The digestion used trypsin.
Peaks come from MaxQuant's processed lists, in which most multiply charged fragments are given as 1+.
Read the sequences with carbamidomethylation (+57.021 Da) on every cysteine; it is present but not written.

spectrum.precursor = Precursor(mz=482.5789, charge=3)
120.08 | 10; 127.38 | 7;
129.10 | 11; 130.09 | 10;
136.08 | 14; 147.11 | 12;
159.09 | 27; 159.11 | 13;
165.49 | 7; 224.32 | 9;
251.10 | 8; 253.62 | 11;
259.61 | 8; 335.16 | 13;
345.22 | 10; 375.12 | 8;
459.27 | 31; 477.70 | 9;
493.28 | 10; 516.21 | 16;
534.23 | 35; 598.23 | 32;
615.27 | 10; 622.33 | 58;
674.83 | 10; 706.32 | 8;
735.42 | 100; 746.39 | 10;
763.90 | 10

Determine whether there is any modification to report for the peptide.
Yes. To report: oxidation on M3.

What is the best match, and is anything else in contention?
PSM[Oxidation]EHLLYNLGR
Match confidence: fairly confident
Next best: none

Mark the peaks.
imm. Y = 136.08 | y3 = 345.22 | y4 = 459.27 | y8^2 = 493.28 | b5 = 598.23 | y5 = 622.33 | y6 = 735.42

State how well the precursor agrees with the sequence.
m/z calculated: 482.5784. Resulting error: +1.1 ppm.